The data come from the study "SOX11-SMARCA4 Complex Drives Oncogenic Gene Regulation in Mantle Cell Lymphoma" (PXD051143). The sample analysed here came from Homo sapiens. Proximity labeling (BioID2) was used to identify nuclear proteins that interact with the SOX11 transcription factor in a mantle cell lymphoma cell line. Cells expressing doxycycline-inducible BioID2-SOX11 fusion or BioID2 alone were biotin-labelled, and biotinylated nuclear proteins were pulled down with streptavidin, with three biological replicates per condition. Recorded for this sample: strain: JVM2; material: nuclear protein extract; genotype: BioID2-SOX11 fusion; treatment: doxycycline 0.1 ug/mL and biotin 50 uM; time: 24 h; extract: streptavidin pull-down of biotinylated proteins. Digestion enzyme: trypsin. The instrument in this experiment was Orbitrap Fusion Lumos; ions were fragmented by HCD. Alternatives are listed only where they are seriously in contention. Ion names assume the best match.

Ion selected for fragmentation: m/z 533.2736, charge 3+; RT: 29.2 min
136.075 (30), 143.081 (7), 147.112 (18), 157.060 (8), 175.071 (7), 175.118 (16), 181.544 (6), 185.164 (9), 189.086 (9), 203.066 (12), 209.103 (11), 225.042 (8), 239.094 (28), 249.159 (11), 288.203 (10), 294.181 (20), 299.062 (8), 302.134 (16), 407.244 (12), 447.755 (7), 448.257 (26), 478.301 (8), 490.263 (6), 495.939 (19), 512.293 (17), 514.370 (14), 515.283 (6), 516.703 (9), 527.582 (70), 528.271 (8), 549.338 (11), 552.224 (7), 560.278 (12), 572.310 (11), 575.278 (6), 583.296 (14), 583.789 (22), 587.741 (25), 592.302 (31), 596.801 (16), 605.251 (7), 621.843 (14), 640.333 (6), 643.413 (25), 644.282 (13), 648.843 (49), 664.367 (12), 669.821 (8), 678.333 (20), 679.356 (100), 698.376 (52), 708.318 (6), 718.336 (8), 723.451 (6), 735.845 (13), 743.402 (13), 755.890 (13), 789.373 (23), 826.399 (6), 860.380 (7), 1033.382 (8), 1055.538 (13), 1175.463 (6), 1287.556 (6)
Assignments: 175.118 y1; 288.203 y2; 512.293 y4; 698.376 y5; 1055.538 y8; 528.271 y8^2+; 592.302 y9^2+; 648.843 y10^2+; 755.890 y12^2+; 203.066 b2; 302.134 b3; 583.296 y9-H2O^2+; 583.789 y9-NH3^2+; 640.333 y10-NH3^2+; 175.071 a2
Match: SDVLQDNKWSHLR [0.99]
Modifications: none; Precursor error: -1.2 ppm; Backbone bonds with an ion: 9 of 12; Organism: Homo sapiens; Measured neutral mass: 1596.799 Da; Order not fixed by the main ion series: D6-K8, S10-H11